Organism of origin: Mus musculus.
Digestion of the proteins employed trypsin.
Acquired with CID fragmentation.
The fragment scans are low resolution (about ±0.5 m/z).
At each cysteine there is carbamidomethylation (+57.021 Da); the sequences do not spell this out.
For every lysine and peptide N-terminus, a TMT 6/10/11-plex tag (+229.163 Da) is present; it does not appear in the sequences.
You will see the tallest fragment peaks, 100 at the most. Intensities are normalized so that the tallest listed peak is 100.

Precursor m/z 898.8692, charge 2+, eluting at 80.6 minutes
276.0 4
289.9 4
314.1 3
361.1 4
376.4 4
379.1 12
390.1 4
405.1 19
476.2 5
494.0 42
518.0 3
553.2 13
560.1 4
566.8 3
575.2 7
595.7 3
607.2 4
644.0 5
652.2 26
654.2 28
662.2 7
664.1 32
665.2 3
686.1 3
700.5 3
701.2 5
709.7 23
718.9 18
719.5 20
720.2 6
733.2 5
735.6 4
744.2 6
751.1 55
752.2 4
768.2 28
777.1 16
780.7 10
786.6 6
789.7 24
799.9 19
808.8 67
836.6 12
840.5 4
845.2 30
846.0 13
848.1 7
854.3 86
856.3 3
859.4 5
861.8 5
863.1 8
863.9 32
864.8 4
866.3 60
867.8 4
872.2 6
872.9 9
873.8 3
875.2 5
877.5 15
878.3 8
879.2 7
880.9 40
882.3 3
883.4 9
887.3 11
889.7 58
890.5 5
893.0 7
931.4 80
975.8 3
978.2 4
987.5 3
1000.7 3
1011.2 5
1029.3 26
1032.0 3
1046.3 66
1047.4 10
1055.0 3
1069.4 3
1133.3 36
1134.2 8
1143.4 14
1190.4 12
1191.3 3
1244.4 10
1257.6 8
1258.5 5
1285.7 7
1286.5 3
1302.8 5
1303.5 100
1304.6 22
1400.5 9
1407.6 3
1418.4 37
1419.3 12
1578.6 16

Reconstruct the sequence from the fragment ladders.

With m/z 898.8692 and charge 2+, the precursor has a neutral mass of 1795.724 Da.

y series | from C-terminus | start H2O + H+ (19.018):
y? 379.1: +360.1 = a stretch that the mass alone does not identify
y? 494.0: +114.9 = D
y? 607.2: +113.2 = L/I
y? 664.1: +56.9 = G
y? 751.1: +87.0 = S
y? 866.3: +115.2 = D
y? 1029.3: +163.0 = Y
y? 1143.4: +114.1 = N
y? 1244.4: +101.0 = T
Subtracting the last y ion from MH+: 552.3 = perhaps C(+57.02) + Y, or H + W, after taking off the terminal +229.16 (order unknown)

From a start of one proton (1.007), the b ions read from the N-terminal end:
b1 390.1: +389.1 = C(+57.02) with the terminal +229.16
b2 553.2: +163.1 = Y
b3 654.2: +101.0 = T
b4 768.2: +114.0 = N
b5 931.4: +163.2 = Y
b6 1046.3: +114.9 = D
b7 1133.3: +87.0 = S
b8 1190.4: +57.1 = G
b9 1303.5: +113.1 = L/I
b10 1418.4: +114.9 = D
b11 1578.6: +160.2 = C(+57.02)
(MH+ - H2O) less the final b ion: 200.1 = perhaps A + E, or L/I + S, or T + V (order unknown)

Together the steps give CYTNYDSGLDC<200.1>, with each open stretch written as its mass. L = Leu or Ile.

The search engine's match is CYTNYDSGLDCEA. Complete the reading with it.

EA weighs 200.080, for the gap of 200.1.
The whole peptide comes to 1795.723 Da, against 1795.724 measured.

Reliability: 99%
Peak assignments: y3 at 379.1, b1 at 390.1, y4 at 494.0, b2 at 553.2, y5 at 607.2, b3 at 654.2, y6 at 664.1, y6 M+1 at 665.2, y7-18 at 733.2, y7 at 751.1, y7 M+1 at 752.2, b4 at 768.2, y8-18 at 848.1, y8 at 866.3, p-18^2+ at 889.7, b5 at 931.4, y9-18 at 1011.2, y9 at 1029.3, b6 at 1046.3, b6 M+1 at 1047.4, b7 at 1133.3, b7 M+1 at 1134.2, y10 at 1143.4, b8 at 1190.4, b8 M+1 at 1191.3, y11 at 1244.4, b9 at 1303.5, b9 M+1 at 1304.6, b10-18 at 1400.5, b10 at 1418.4, b10 M+1 at 1419.3, b11 at 1578.6